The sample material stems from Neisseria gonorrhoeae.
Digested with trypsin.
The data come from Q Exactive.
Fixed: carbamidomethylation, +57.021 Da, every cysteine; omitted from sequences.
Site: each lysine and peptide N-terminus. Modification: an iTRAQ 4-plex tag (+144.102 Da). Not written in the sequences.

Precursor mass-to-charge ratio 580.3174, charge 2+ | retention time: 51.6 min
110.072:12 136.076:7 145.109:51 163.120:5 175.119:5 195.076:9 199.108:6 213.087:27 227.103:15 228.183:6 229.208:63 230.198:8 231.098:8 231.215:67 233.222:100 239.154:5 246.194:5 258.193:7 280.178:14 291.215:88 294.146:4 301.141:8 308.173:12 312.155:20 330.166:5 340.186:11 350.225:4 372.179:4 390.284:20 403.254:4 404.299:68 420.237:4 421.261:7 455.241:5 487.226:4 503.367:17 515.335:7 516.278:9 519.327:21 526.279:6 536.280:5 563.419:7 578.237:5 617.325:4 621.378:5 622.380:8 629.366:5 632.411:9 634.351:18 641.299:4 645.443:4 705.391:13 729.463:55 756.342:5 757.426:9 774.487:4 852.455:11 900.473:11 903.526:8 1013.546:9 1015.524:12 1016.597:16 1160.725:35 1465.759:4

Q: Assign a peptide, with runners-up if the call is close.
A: YFAN[Deamidated]DLK [secure, 99%]

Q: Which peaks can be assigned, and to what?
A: 291.215 y1, 404.299 y2, 519.327 y3, 634.351 y4, 705.391 y5, 852.455 y6, 308.173 b1, 455.241 b2, 526.279 b3, 641.299 b4, 617.325 y4-NH3, 280.178 a1, 136.076 immonium Y, 145.109 cleaved tag

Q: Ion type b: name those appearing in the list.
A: b1, b2, b3 and b4.